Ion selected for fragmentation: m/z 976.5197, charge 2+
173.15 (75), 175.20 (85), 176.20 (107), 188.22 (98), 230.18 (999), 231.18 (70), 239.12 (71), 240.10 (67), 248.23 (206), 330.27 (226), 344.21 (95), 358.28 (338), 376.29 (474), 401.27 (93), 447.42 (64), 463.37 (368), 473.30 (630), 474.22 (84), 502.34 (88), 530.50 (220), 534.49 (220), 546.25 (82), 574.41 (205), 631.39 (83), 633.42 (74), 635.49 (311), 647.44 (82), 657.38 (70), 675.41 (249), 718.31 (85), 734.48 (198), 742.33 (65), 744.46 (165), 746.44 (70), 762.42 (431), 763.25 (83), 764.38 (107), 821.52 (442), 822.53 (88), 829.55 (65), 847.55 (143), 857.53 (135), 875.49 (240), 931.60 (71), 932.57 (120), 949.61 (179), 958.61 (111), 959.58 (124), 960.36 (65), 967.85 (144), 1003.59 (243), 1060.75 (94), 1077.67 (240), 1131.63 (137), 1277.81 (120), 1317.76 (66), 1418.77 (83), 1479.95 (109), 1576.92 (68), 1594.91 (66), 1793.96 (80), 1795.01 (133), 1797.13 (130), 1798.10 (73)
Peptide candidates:
1. [+229.1629]-QDTTSIQQGETASK[+229.1629] (99%)
PTMs: a TMT 6/10/11-plex tag on the N-terminus and a TMT 6/10/11-plex tag on K14 | Formula: C75[13C]8H140N20[15N]2O31 | Calculated mass: 1951.0264 Da | Precursor mass error: -0.8 ppm | Intensity explained: 68% | Cleavages seen: 13 of 13 | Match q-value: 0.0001 | Species: Homo sapiens
Peak labels: [(330.27, "a1"), (358.28, "b1"), (376.29, "y1"), (463.37, "y2"), (473.30, "b2"), (474.22, "b2 isotope"), (530.50, "y8-H2O++"), (534.49, "y3"), (546.25, "a3"), (574.41, "b3"), (635.49, "y4"), (647.44, "a4"), (657.38, "b4-H2O"), (675.41, "b4"), (734.48, "a5"), (744.46, "b5-H2O"), (746.44, "y5-H2O"), (762.42, "b5"), (763.25, "b5 isotope"), (764.38, "y5"), (821.52, "y6"), (822.53, "y6 isotope"), (847.55, "a6"), (857.53, "b6-H2O"), (875.49, "b6"), (931.60, "y7-H2O"), (932.57, "y7-NH3"), (949.61, "y7"), (967.85, "precursor-H2O++"), (1003.59, "b7"), (1077.67, "y8"), (1131.63, "b8"), (1277.81, "y10"), (1317.76, "b10"), (1418.77, "b11"), (1479.95, "y12"), (1594.91, "y13")]

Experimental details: The specimen is from Homo sapiens. Peptides were generated by digestion with trypsin. Acquisition: HCD on Orbitrap Fusion. Fragment masses are of low resolution, good to about 0.5 m/z.